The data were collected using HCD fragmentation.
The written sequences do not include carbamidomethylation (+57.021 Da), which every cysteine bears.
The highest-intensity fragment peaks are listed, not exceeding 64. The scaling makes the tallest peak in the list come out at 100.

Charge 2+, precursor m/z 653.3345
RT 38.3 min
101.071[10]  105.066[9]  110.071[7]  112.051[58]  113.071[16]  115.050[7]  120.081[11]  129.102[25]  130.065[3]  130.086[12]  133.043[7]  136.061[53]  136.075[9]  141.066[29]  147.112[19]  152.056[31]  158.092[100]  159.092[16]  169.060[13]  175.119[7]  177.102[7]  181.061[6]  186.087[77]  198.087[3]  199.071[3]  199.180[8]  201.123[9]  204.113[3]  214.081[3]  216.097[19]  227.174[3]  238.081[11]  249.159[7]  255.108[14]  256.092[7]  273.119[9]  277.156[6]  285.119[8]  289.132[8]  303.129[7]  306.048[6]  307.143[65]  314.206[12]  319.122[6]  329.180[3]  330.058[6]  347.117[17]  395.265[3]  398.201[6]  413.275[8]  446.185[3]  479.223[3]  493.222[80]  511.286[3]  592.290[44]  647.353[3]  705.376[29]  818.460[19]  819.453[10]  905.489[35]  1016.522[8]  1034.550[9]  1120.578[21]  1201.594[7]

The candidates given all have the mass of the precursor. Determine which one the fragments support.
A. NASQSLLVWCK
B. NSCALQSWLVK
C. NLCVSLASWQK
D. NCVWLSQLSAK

A - NASQSLLVWCK. Matched b and y ion counts: 10 for A, 1 for B, 1 for C and 1 for D.

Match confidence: almost certain, 99%
Identified fragments: 101.071 [imm(Q)], 129.102 [y1-H2O], 130.086 [y1-NH3], 133.043 [imm(C(cam))], 147.112 [y1], 158.092 [a2], 159.092 [imm(W)], 169.060 [b2-NH3], 186.087 [b2], 198.087 [internal SQ-H2O], 199.180 [internal LL-CO], 201.123 [internal SL], 216.097 [internal SQ], 227.174 [internal LL], 255.108 [b3-H2O], 256.092 [b3-NH3], 273.119 [b3], 285.119 [internal SQS-H2O], 289.132 [y2-H2O], 303.129 [internal SQS], 307.143 [y2], 314.206 [internal SLL], 319.122 [internal WC-CO], 329.180 [internal QSL], 347.117 [internal WC], 413.275 [internal SLLV], 446.185 [internal VWC], 493.222 [y3], 592.290 [y4], 705.376 [y5], 818.460 [y6], 905.489 [y7], 1016.522 [y8-NH3], 1120.578 [y9]